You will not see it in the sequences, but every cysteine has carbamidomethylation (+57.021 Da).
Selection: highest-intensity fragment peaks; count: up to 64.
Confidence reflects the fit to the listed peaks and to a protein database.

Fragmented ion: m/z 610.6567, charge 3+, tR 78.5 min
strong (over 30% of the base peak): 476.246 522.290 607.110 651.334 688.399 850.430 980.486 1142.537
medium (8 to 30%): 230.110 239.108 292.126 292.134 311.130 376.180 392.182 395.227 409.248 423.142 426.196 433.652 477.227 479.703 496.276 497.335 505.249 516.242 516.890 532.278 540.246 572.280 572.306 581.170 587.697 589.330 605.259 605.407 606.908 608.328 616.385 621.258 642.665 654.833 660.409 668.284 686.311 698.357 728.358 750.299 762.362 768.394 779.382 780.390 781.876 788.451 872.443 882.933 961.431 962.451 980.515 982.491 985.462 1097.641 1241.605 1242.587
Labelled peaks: 522.290: y4, 651.334: y5, 779.382: y6, 850.430: y7, 1142.537: y9, 1241.605: y10, 476.246: b4, 589.330: b5, 688.399: b6, 980.515: b8, 762.362: y6-NH3, 962.451: y8-NH3, 572.306: b5-NH3, 660.409: a6, 392.182: internal-VYE
Leading candidate: AIYQIVYEAQEEVFK - likely, 75%; or AIYQLVYEAQEEVFK - long shot, 15%
Observed mass: 1828.948 Da

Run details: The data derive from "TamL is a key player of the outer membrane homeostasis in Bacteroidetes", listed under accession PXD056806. Origin (species): Flavobacterium johnsoniae. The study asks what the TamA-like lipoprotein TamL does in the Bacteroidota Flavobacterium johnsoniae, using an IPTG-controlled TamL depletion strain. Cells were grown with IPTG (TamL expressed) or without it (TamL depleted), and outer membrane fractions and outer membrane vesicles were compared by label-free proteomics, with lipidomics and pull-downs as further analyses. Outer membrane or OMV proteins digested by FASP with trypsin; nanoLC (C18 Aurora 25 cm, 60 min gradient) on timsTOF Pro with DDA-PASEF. Proteins were digested with trypsin. Instrument = timsTOF Pro.